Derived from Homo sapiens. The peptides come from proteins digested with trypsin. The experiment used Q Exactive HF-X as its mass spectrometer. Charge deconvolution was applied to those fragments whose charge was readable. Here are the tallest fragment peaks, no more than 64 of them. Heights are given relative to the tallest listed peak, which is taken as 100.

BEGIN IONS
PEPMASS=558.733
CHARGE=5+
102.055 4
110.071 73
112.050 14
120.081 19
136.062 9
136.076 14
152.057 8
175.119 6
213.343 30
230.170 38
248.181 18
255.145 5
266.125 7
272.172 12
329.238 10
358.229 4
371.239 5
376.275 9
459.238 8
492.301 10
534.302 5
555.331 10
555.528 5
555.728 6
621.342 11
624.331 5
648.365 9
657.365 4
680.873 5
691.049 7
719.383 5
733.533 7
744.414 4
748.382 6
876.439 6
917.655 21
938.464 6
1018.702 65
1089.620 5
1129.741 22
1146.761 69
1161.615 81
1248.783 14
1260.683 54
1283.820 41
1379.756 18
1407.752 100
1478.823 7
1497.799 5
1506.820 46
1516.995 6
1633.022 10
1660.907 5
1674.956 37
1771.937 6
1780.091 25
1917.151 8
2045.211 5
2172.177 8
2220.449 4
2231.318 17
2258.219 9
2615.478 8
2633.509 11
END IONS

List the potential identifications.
{"[+229.1629]-NDTK[+229.1629]EDVFVHQTAIK[+229.1629]K[+229.1629]": 0.99}

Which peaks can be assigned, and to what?
102.055 = imm E, 110.071 = imm H, 120.081 = imm F, 230.170 = whole tag, 266.125 = HQ internal, 376.275 = y1, 459.238 = b2, 555.331 = prec-NH3⁵⁺, 555.528 = prec-NH3⁵⁺ isotope, 555.728 = prec-NH3⁵⁺ 2nd isotope, 733.533 = y2, 917.655 = y4, 1018.702 = y5, 1129.741 = y6-NH3, 1146.761 = y6, 1161.615 = b6, 1260.683 = b7, 1283.820 = y7, 1379.756 = a8, 1407.752 = b8, 1478.823 = a9, 1506.820 = b9, 1771.937 = b11

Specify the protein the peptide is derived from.
Y-box-binding protein 1 (YBX1, P67809), residues 78 to 93 (other genes whose proteins hold it: 1).

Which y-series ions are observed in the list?
y1, y2, y4, y5, y6 and y7.

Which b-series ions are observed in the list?
b2, b6, b7, b8, b9 and b11.